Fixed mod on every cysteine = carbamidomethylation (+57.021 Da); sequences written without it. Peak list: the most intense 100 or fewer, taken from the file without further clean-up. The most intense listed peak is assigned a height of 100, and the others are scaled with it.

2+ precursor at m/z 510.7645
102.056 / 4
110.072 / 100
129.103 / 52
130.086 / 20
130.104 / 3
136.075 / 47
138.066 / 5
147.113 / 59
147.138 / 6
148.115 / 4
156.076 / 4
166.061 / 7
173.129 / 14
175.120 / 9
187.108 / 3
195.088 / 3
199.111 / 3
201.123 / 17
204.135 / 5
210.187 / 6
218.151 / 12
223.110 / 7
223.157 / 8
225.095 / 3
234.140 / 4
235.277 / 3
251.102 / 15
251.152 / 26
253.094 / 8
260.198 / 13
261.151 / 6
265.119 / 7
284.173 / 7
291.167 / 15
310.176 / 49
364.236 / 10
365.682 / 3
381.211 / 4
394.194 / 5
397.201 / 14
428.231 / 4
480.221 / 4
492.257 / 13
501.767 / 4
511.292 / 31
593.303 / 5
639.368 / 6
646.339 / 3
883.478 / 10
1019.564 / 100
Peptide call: HDNLLHGSK - confident, 99%
Calculated mass: 1019.5148 Da | Error: -0.4 ppm | Explained intensity: 40% | Backbone bonds with an ion: 7 of 8 | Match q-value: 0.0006 | Observed mass: 1019.514 Da
Annotated peaks:
m/z 110.072: imm(H)
m/z 147.113: y1+
m/z 129.103: y1-H2O+
m/z 130.086: y1-NH3+
m/z 291.167: y3+
m/z 883.478: y8+
m/z 364.236: int. LLH
m/z 253.094: b2+
m/z 394.194: b7++
m/z 593.303: b5+
m/z 428.231: y4+
m/z 480.221: b4+
m/z 148.115: y1+ M+1
m/z 501.767: parent-H2O++
m/z 225.095: a2+
m/z 365.682: b6++
m/z 130.104: y1-H2O+ M+1

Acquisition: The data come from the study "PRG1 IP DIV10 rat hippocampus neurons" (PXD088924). The biological material was derived from Rattus norvegicus. Recorded for this sample: material: primary hippocampal neurons, immunoprecipitate; time: 10 days in vitro. The protease used was trypsin. Acquired on Q Exactive HF-X. Where isotope peaks gave a fragment's charge, it was converted to its singly charged m/z.